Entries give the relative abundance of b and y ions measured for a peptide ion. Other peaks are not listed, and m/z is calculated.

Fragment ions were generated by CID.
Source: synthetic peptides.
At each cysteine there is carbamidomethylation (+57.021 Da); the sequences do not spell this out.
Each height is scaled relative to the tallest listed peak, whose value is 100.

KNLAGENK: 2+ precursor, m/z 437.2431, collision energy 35
224.114 = 7.3 "y4²⁺"
243.145 = 9.8 "b2"
261.156 = 36.6 "y2"
316.174 = 2.4 "y6²⁺"
356.229 = 4.9 "b3"
373.196 = 4.9 "y7²⁺"
447.220 = 19.5 "y4"
518.257 = 43.9 "y5"
613.330 = 31.7 "b6"
631.341 = 46.3 "y6"
727.373 = 17.1 "b7"
745.384 = 100.0 "y7"

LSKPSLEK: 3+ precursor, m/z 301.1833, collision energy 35
147.113 = 1.0 "y1"
201.123 = 2.0 "b2"
351.213 = 8.0 "y6²⁺"
378.219 = 1.0 "b7²⁺"
394.729 = 100.0 "y7²⁺"
573.324 = 4.0 "y5"

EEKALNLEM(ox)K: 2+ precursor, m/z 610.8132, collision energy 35
294.148 = 40.0 "y2"
481.771 = 100.0 "y8²⁺"
536.275 = 20.0 "y4"
537.760 = 40.0 "b9²⁺"
546.292 = 60.0 "y9²⁺"
650.318 = 80.0 "y5"
763.402 = 80.0 "y6"
834.439 = 80.0 "y7"
1074.514 = 40.0 "b9"

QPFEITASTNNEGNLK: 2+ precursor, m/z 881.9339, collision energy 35
431.261 = 9.7 "y4"
560.304 = 6.5 "y5"
615.314 = 3.2 "b5"
674.347 = 9.7 "y6"
695.844 = 3.2 "y13²⁺"
716.361 = 3.2 "b6"
769.378 = 9.7 "y14²⁺"
787.398 = 9.7 "b7"
788.390 = 25.8 "y7"
817.905 = 90.3 "y15²⁺"
874.430 = 9.7 "b8"
889.437 = 19.4 "y8"
976.469 = 90.3 "y9"
1047.506 = 51.6 "y10"
1148.554 = 100.0 "y11"
1261.638 = 16.1 "y12"
1537.749 = 6.5 "y14"

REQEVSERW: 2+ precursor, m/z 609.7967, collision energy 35
286.151 = 7.7 "b2"
361.198 = 61.5 "y2"
490.241 = 15.4 "y3"
507.752 = 92.3 "b8²⁺"
543.252 = 61.5 "b4"
577.273 = 7.7 "y4"
642.321 = 38.5 "b5"
676.341 = 46.1 "y5"
729.353 = 23.1 "b6"
858.395 = 100.0 "b7"
933.442 = 23.1 "y7"
1062.485 = 15.4 "y8"

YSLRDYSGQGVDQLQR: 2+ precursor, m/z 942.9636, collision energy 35
303.178 = 2.2 "y2"
416.262 = 4.4 "y3"
471.719 = 1.1 "b8²⁺"
520.288 = 3.3 "b4"
535.749 = 3.3 "b9²⁺"
544.320 = 64.8 "y4"
564.259 = 3.3 "b10²⁺"
613.794 = 3.3 "b11²⁺"
625.810 = 4.4 "y11²⁺"
635.315 = 28.6 "b5"
659.347 = 11.0 "y5"
683.323 = 5.5 "y12²⁺"
735.336 = 2.2 "b13²⁺"
758.416 = 2.2 "y6"
761.374 = 2.2 "y13²⁺"
791.878 = 2.2 "b14²⁺"
798.378 = 7.7 "b6"
815.437 = 11.0 "y7"
817.916 = 4.4 "y14²⁺"
855.908 = 4.4 "b15²⁺"
861.432 = 4.4 "y15²⁺"
885.410 = 11.0 "b7"
1000.517 = 5.5 "y9"
1070.490 = 9.9 "b9"
1087.549 = 12.1 "y10"
1127.512 = 2.2 "b10"
1226.580 = 7.7 "b11"
1250.612 = 40.6 "y11"
1341.607 = 100.0 "b12"
1365.639 = 16.5 "y12"
1469.666 = 3.3 "b13"
1582.750 = 3.3 "b14"
1710.808 = 9.9 "b15"

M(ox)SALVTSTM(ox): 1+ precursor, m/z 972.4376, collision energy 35
306.112 = 7.0 "b3"
354.133 = 3.0 "y3"
419.196 = 38.0 "b4"
455.181 = 77.0 "y4"
518.264 = 100.0 "b5"
554.249 = 59.0 "y5"
619.312 = 88.0 "b6"
667.333 = 48.0 "y6"
706.344 = 55.0 "b7"
738.370 = 17.0 "y7"
807.392 = 78.0 "b8"
825.402 = 9.0 "y8"

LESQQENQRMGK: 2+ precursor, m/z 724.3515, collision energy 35
243.134 = 5.0 "b2"
330.166 = 1.0 "b3"
335.175 = 5.0 "y3"
458.225 = 2.0 "b4"
491.276 = 14.0 "y4"
495.743 = 2.0 "y8²⁺"
557.268 = 2.0 "b9²⁺"
559.772 = 5.0 "y9²⁺"
586.283 = 8.0 "b5"
603.288 = 100.0 "y10²⁺"
619.334 = 8.0 "y5"
622.788 = 2.0 "b10²⁺"
651.299 = 3.0 "b11²⁺"
667.810 = 16.0 "y11²⁺"
715.326 = 44.0 "b6"
733.377 = 14.0 "y6"
829.369 = 3.0 "b7"
862.420 = 20.0 "y7"
957.427 = 2.0 "b8"
990.479 = 18.0 "y8"
1113.528 = 9.0 "b9"
1118.537 = 4.0 "y9"
1205.569 = 10.0 "y10"
1244.569 = 7.0 "b10"
1301.590 = 3.0 "b11"

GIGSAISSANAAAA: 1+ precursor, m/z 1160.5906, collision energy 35
499.287 = 2.0 "b6"
744.389 = 2.0 "b9"
775.394 = 4.0 "y9"
858.432 = 11.0 "b10"
929.469 = 37.0 "b11"
990.485 = 2.0 "y12"
1000.506 = 54.0 "b12"
1071.543 = 100.0 "b13"

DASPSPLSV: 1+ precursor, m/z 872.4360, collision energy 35
415.255 = 45.0 "y4"
458.188 = 4.0 "b5"
502.287 = 4.0 "y5"
555.241 = 12.0 "b6"
599.340 = 100.0 "y6"
668.325 = 58.0 "b7"
686.372 = 47.0 "y7"
755.357 = 52.0 "b8"
757.409 = 6.0 "y8"

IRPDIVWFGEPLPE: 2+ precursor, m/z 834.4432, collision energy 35
245.113 = 25.0 "y2"
270.192 = 5.0 "b2"
358.197 = 2.0 "y3"
455.250 = 26.0 "y4"
482.272 = 7.0 "b4"
584.293 = 3.0 "y5"
595.356 = 14.0 "b5"
607.322 = 3.0 "b10²⁺"
641.314 = 13.0 "y6"
655.848 = 7.0 "b11²⁺"
694.425 = 35.0 "b6"
712.390 = 28.0 "b12²⁺"
760.917 = 17.0 "b13²⁺"
777.901 = 4.0 "y13²⁺"
788.383 = 29.0 "y7"
880.504 = 40.0 "b7"
974.462 = 30.0 "y8"
1027.572 = 41.0 "b8"
1073.530 = 10.0 "y9"
1084.594 = 8.0 "b9"
1186.614 = 2.0 "y10"
1213.636 = 71.0 "b10"
1310.689 = 3.0 "b11"
1398.694 = 20.0 "y12"
1423.773 = 100.0 "b12"

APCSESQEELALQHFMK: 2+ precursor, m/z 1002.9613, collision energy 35
329.128 = 5.0 "b3"
416.160 = 6.0 "b4"
425.222 = 21.0 "y3"
545.202 = 16.0 "b5"
562.281 = 57.0 "y4"
623.318 = 1.0 "y10²⁺"
632.234 = 10.0 "b6"
687.348 = 1.0 "y11²⁺"
690.339 = 51.0 "y5"
730.864 = 2.0 "y12²⁺"
760.293 = 23.0 "b7"
790.854 = 19.0 "b14²⁺"
795.385 = 2.0 "y13²⁺"
803.423 = 97.0 "y6"
838.901 = 18.0 "y14²⁺"
864.388 = 31.0 "b15²⁺"
874.460 = 100.0 "y7"
889.336 = 23.0 "b8"
918.916 = 73.0 "y15²⁺"
929.909 = 41.0 "b16²⁺"
967.443 = 88.0 "y16²⁺"
987.544 = 54.0 "y8"
1018.378 = 17.0 "b9"
1116.587 = 54.0 "y9"
1131.462 = 47.0 "b10"
1202.499 = 39.0 "b11"
1245.630 = 55.0 "y10"
1315.583 = 33.0 "b12"
1373.688 = 19.0 "y11"
1443.642 = 38.0 "b13"
1460.720 = 69.0 "y12"
1580.701 = 27.0 "b14"
1589.763 = 14.0 "y13"
1676.795 = 24.0 "y14"
1727.769 = 14.0 "b15"
1836.825 = 8.0 "y15"
1858.810 = 3.0 "b16"